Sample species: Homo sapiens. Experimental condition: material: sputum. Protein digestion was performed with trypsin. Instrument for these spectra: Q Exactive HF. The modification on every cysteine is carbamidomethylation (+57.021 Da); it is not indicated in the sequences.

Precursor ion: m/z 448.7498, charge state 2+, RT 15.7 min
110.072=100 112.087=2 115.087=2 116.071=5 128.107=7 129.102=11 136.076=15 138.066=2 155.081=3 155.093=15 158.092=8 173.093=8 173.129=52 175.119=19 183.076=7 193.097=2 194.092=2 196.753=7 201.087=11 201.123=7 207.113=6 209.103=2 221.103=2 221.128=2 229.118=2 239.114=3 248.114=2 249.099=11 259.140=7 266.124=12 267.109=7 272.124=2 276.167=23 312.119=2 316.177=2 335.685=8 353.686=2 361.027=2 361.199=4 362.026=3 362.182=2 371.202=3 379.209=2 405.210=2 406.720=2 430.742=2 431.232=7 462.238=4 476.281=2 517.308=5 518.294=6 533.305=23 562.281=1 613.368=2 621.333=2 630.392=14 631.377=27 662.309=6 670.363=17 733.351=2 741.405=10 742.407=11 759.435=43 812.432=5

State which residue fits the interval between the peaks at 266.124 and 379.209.
The spacing comes out at 113.085. That corresponds to leucine or isoleucine (L/I), residue mass 113.084.

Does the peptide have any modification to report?
Yep: deamidation on Q5.

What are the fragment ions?
110.07 -> imm(H), 112.09 -> imm(R-NH3), 158.09 -> y1-NH3, 175.12 -> y1, 248.11 -> b2-H2O, 249.10 -> b2-NH3, 259.14 -> y2-NH3, 266.12 -> b2, 276.17 -> y2, 361.20 -> b3-H2O, 362.18 -> b3-NH3, 379.21 -> b3, 405.21 -> y3, 518.29 -> y4, 613.37 -> y5-H2O, 621.33 -> b5, 631.38 -> y5, 742.41 -> y6-NH3, 759.44 -> y6

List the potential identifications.
HQILQ[Deamidated]TR, near certain

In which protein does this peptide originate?
Pulmonary surfactant-associated protein A1 (SFTPA1, Q8IWL2), residues 116 to 122 (shared; other genes: 1).